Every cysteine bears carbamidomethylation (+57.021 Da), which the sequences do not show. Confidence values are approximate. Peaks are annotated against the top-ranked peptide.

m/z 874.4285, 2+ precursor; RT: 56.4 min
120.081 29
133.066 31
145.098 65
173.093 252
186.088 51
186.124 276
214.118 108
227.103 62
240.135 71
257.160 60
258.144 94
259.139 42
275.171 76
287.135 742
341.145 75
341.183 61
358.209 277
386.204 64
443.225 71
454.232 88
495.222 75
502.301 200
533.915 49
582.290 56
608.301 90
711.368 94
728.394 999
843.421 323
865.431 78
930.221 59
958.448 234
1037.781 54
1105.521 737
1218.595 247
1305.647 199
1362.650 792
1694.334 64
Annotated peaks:
728.394 → y6
1362.650 → y12
287.135 → b3
1105.521 → y9
843.421 → y7
358.209 → a4
186.124 → NV-CO internal
173.093 → b2
1218.595 → y10
958.448 → y8
502.301 → y4
214.118 → NV internal
258.144 → y2-NH3
711.368 → y6-NH3
454.232 → PENL internal
865.431 → precursor-H2O++
275.171 → y2
341.145 → PEN internal
443.225 → b5
145.098 → a2
386.204 → b4
227.103 → PE internal
257.160 → y2-H2O
582.290 → PENLQ internal
186.088 → AN internal
259.139 → a3
120.081 → Imm-F
Likeliest peptide: TANVGSLFDDPENLQK - 99%
Formula: C75H118N20O28 | Calculated monoisotopic mass: 1746.8424 Da | Matched intensity: 89% | Protein match: Inositol polyphosphate-5-phosphatase A (INPP5A, Q14642) | Order not fixed by the main ion series: T1-A2, P11-E12, N13-L14, Q15-K16

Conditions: The material is from Homo sapiens. Fragmentation type: HCD.